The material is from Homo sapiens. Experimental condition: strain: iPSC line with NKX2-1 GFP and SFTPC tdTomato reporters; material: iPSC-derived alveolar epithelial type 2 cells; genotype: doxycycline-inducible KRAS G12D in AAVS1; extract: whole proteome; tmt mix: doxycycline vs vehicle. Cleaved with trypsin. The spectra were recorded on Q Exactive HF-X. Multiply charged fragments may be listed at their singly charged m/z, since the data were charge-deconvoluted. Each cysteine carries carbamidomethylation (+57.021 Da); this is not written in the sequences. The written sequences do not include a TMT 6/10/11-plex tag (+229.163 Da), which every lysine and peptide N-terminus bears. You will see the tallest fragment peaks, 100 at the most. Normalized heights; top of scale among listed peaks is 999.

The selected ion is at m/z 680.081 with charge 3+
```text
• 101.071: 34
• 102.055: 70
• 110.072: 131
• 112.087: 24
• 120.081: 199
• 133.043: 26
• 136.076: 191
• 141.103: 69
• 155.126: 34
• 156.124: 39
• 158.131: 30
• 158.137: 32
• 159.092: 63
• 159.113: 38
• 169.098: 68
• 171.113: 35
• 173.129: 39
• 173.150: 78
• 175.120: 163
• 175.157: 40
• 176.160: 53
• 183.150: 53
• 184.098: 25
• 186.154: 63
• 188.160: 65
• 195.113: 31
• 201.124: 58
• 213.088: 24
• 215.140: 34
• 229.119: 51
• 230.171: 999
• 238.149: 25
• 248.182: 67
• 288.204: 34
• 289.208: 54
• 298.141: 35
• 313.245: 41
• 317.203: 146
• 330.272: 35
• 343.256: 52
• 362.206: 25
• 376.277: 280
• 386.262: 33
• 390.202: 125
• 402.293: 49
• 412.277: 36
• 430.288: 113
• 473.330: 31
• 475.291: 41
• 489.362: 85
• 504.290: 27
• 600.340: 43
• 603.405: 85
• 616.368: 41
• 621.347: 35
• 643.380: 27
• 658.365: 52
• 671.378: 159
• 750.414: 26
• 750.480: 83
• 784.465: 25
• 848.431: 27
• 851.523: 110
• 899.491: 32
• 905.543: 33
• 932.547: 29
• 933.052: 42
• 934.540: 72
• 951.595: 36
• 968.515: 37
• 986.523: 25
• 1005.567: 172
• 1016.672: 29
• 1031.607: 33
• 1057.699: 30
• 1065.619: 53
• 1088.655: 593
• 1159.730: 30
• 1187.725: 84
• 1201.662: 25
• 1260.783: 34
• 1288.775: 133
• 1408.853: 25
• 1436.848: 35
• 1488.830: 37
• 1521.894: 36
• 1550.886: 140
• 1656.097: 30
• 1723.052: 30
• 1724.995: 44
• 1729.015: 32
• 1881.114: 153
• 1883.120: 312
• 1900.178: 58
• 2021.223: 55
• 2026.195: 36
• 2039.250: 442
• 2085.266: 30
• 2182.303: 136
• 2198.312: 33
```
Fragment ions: 376.277 y1 | 489.362 y2 | 603.405 y3 | 750.480 y4 | 851.523 y5 | 1065.619 y7 | 317.203 b1 | 430.288 b2 | 616.368 b3 | 1088.655 b5 | 1187.725 b6 | 1288.775 b7 | 412.277 b2-H2O | 289.208 a1 | 402.293 a2 | 1159.730 a6 | 1260.783 a7 | 120.081 imm. F | 159.092 imm. W | 230.171 intact tag
Rank 1: SLWKDVTFNLK
ID confidence: 99%
Formula: C88[13C]12H159N18[15N]3O23 | Theoretical neutral mass: 2037.2231 Da | Share of listed intensity explained: 40% | Backbone bonds with an ion: 10 of 10 | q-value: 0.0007 | Organism: Homo sapiens | Neutral mass: 2037.221 Da | Order not shown by the fragments: none